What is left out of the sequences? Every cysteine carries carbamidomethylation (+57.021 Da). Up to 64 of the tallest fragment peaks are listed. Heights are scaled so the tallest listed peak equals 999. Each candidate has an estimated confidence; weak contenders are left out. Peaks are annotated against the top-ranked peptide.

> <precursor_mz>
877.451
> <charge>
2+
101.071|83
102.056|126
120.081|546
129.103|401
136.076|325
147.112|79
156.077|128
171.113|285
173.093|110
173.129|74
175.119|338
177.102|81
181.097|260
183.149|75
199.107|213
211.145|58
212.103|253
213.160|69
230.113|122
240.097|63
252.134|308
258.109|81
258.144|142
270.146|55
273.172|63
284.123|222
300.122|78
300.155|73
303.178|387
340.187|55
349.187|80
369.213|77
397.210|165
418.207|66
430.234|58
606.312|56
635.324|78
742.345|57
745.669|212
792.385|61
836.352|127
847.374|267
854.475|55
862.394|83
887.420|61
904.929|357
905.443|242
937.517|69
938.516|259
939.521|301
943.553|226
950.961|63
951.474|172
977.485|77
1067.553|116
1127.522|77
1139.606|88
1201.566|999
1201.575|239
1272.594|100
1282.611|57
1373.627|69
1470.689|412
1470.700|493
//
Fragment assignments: 1201.566 y11; 1470.700 y14; 303.178 y3; 175.119 y1; 252.134 internal PTA-H2O; 171.113 b2; 102.056 imm(E); 1272.594 y12; 862.394 y8; 1373.627 y13; 418.207 y4; 792.385 y15^2; 340.187 internal PLE; 270.146 internal PTA
Candidate: VAIPTAPLESDEIN[Deamidated]GAR
ID confidence: 0.99
Lower-ranked matches: none found
Modifications: deamidation on N14
Elemental formula: C75H124N20O28
Theoretical neutral mass: 1752.8894 Da
Matched intensity: 31%
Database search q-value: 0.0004
Protein: Kinesin, putative (Tb07.2F2.620, Q57VI2)
Protein positions: 425-441
Measured neutral mass: 1752.887 Da
Residues whose order the peaks leave open: V1-A2, P7-E9, S10-I13, G15-A16

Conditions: Organism: Trypanosoma brucei. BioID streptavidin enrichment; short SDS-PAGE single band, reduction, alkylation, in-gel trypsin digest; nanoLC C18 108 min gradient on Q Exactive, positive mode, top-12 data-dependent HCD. The sample: material: cells; time: bloodstream form. The digestion used trypsin. Analysis was carried out on Q Exactive. Peaks come from MaxQuant's processed lists, in which most multiply charged fragments are given as 1+.